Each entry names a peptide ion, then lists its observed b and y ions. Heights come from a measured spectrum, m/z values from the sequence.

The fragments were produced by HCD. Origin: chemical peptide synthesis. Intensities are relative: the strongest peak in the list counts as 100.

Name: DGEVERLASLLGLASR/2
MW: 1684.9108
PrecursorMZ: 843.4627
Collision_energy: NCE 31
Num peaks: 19
175.119 6 y1
262.151 1 y2
302.098 5 b3
503.294 2 y5
578.862 12 y11^2+
616.378 3 y6
620.830 2 b12^2+
686.310 2 b6
692.917 14 y13^2+
729.462 1 y7
785.949 100 y15^2+
816.494 4 y8
870.432 2 b8
887.531 8 y9
1000.615 7 y10
1070.548 2 b10
1183.632 2 b11
1240.653 3 b12
1353.737 2 b13

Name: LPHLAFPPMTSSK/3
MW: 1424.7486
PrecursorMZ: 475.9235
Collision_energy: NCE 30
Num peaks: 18
147.113 8 y1
211.144 3 b2
234.145 5 y2
266.666 1 b5^2+
321.177 8 y3
325.663 9 y6^2+
348.203 10 b3
374.189 48 y7^2+
388.726 8 b7^2+
422.225 19 y4
461.287 5 b4
532.324 16 b5
553.265 17 y5
650.318 100 y6
656.840 2 y12^2+
679.393 50 b6
747.371 22 y7
894.439 1 y8

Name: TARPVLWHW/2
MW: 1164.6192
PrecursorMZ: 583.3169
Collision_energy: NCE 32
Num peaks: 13
173.092 3 b2
205.097 10 y1
329.193 11 b3
342.156 40 y2
412.742 4 b7^2+
481.272 17 b8^2+
525.314 8 b5
528.235 3 y3
638.398 45 b6
641.319 2 y4
824.478 100 b7
837.441 6 y6
961.537 13 b8

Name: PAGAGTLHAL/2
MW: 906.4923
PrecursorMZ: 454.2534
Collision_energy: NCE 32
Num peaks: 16
132.102 18 y1
169.097 70 b2
203.139 9 y2
226.119 33 b3
297.156 15 b4
340.198 60 y3
353.188 94 b8^2+
354.177 10 b5
388.706 34 b9^2+
453.282 9 y4
455.225 15 b6
568.309 29 b7
611.351 20 y6
682.388 11 y7
739.410 100 y8
810.447 97 y9

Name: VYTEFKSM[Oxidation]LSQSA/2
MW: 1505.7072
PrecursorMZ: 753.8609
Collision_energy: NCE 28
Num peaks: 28
177.087 49 y2
263.139 100 b2
305.146 22 y3
364.187 27 b3
392.178 14 y4
493.229 11 b4
501.734 4 b8^2+
505.262 6 y5
558.276 4 b9^2+
601.792 9 b10^2+
622.795 7 y11^2+
640.298 12 b5
652.297 2 y6
665.821 5 b11^2+
704.327 5 y12^2+
709.337 14 b12^2+
739.329 11 y7
768.393 5 b6
855.425 7 b7
867.424 21 y8
1002.460 16 b8
1014.492 32 y9
1115.544 21 b9
1143.535 18 y10
1202.576 17 b10
1244.583 56 y11
1330.635 7 b11
1407.646 4 y12

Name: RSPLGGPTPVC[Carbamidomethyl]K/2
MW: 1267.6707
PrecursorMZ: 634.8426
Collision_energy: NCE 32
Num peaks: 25
147.113 17 y1
244.140 8 b2
307.143 100 y2
333.190 2 b7^2+
383.714 10 b8^2+
406.212 3 y3
432.240 6 b9^2+
454.277 9 b4
481.775 3 b10^2+
503.265 52 y4
511.299 8 b5
513.276 1 y10^2+
561.790 3 b11^2+
568.320 15 b6
604.312 2 y5
665.373 2 b7
701.365 3 y6
758.387 4 y7
766.421 76 b8
815.408 6 y8
863.473 2 b9
962.542 56 b10
1025.545 5 y10
1112.577 3 y11
1122.572 11 b11

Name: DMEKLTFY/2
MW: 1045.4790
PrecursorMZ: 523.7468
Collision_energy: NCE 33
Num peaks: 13
182.081 100 y1
247.075 18 b2
329.150 27 y2
359.676 2 b6^2+
376.117 12 b3
430.197 2 y3
504.212 9 b4
543.281 2 y4
617.296 17 b5
671.376 14 y5
718.344 28 b6
800.419 29 y6
865.412 8 b7

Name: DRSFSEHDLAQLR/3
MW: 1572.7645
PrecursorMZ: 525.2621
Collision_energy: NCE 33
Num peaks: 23
175.119 18 y1
272.135 2 b2
288.203 4 y2
359.167 1 b3
416.262 12 y3
426.738 31 y7^2+
430.188 44 b7^2+
487.299 42 y4
487.702 100 b8^2+
506.236 5 b4
534.775 2 y9^2+
544.244 15 b9^2+
579.762 8 b10^2+
593.268 10 b5
600.383 54 y5
643.792 6 b11^2+
651.826 5 y11^2+
700.334 1 b12^2+
715.410 62 y6
722.310 63 b6
852.469 5 y7
859.369 1 b7
974.396 2 b8

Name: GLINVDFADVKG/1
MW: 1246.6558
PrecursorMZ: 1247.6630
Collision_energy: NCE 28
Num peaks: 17
204.134 20 y2
284.197 19 b3
303.203 29 y3
398.240 35 b4
418.230 28 y4
489.267 44 y5
497.308 62 b5
612.335 37 b6
636.335 99 y6
751.362 68 y7
759.404 51 b7
830.441 31 b8
850.430 24 y8
945.468 100 b9
964.473 33 y9
1044.536 55 b10
1077.557 20 y10

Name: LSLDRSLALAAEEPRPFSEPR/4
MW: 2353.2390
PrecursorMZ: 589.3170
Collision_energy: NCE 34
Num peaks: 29
175.119 11 y1
201.123 15 b2
272.172 100 y2
336.687 2 b6^2+
366.687 2 y6^2+
428.748 4 b8^2+
444.738 1 y7^2+
488.246 2 y4
493.264 73 y8^2+
557.786 19 y9^2+
585.336 4 b5
622.307 30 y10^2+
635.315 2 y5
642.678 6 y17^3+
657.826 65 y11^2+
672.367 10 b6
681.020 8 y18^3+
693.344 98 y12^2+
718.715 46 y19^3+
732.367 14 y6
747.726 70 y20^3+
749.886 24 y13^2+
785.405 22 y14^2+
856.489 58 b8
885.463 4 y16^2+
963.513 1 y17^2+
969.573 14 b9
985.521 18 y8
1040.610 5 b10

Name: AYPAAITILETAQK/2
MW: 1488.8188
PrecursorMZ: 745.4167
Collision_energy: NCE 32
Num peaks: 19
147.113 8 y1
235.108 13 b2
275.171 6 y2
332.160 10 b3
346.208 13 y3
403.198 6 b4
447.256 27 y4
474.235 13 b5
576.299 22 y5
587.319 5 b6
628.366 51 y12^2+
688.366 2 b7
689.383 41 y6
802.467 33 y7
903.515 100 y8
1016.599 43 y9
1087.636 50 y10
1158.673 28 y11
1255.726 29 y12

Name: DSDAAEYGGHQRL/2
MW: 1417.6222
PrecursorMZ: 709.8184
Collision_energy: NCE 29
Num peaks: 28
203.066 12 b2
288.203 14 y2
318.093 69 b3
334.185 2 y6^2+
389.130 59 b4
415.717 12 y7^2+
416.262 26 y3
460.167 40 b5
480.238 13 y8^2+
515.757 27 y9^2+
551.275 37 y10^2+
553.320 14 y4
589.210 29 b6
608.789 25 y11^2+
610.342 23 y5
644.271 23 b12^2+
652.305 20 y12^2+
667.363 100 y6
752.273 6 b7
809.295 1 b8
830.427 94 y7
866.316 2 b9
959.469 69 y8
1003.375 6 b10
1030.506 47 y9
1101.544 11 y10
1131.434 3 b11
1216.571 5 y11

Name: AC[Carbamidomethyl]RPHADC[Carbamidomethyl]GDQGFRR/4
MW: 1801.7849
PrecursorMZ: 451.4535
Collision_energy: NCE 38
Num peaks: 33
175.119 34 y1
194.592 4 b3^2+
232.075 6 b2
239.648 1 y3^2+
268.159 5 y4^2+
311.648 29 b5^2+
331.220 2 y2
332.188 100 y5^2+
347.166 5 b6^2+
388.176 21 b3
389.701 3 y6^2+
404.680 16 b7^2+
418.212 10 y7^2+
440.195 6 y11^3+
472.546 2 y12^3+
484.695 3 b8^2+
485.229 7 b4
498.227 61 y8^2+
513.206 4 b9^2+
524.580 5 y13^3+
535.310 4 y4
555.741 22 y9^2+
570.719 7 b10^2+
577.923 15 y14^3+
591.259 28 y10^2+
622.288 21 b5
659.789 6 y11^2+
663.369 4 y5
693.325 3 b6
708.315 11 y12^2+
808.352 5 b7
995.448 1 y8
1025.404 4 b9

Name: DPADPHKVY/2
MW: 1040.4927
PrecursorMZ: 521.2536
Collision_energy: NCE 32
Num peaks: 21
182.081 27 y1
213.087 47 b2
281.150 21 y2
284.124 69 b3
322.182 16 y5^2+
379.695 4 y6^2+
381.182 22 b7^2+
399.151 55 b4
409.245 30 y3
415.214 5 y7^2+
430.717 19 b8^2+
463.740 94 y8^2+
496.204 3 b5
546.303 18 y4
633.263 7 b6
643.356 100 y5
758.383 19 y6
761.358 20 b7
829.420 24 y7
860.426 7 b8
926.473 3 y8